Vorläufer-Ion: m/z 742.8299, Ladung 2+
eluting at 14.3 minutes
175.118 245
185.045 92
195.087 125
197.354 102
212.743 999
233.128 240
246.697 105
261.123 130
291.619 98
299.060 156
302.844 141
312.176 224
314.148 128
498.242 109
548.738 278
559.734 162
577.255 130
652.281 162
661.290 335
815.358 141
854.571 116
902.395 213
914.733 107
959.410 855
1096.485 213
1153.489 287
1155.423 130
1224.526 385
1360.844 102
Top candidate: YPAGHGSASESEHR
Match confidence: 0.99
Other candidates: none
Mods: none | Elemental formula: C61H89N21O23 | Matched intensity: 63% | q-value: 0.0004 | From protein: Nuclear receptor-interacting protein 1 (NRIP1, P48552) | Organism: Homo sapiens | Measured neutral mass: 1483.645 Da | Order not fixed by the main ion series: A8-E12
Labelled peaks: 175.118: y1, 312.176: y2, 815.358: y7, 902.395: y8, 959.410: y9, 1096.485: y10, 548.738: y10^2, 1153.489: y11, 577.255: y11^2, 1224.526: y12, 661.290: y13^2, 261.123: b2, 314.148: b3-H2O, 652.281: b7-H2O, 233.128: a2, 195.087: int(GH)

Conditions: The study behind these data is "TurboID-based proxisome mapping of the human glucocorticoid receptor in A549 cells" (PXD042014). Source species: Homo sapiens. Sample details: strain: A549; material: cells; extract: streptavidin pull-down of biotinylated proteins. The proteins were cleaved with trypsin. These are HCD spectra acquired on Q Exactive HF.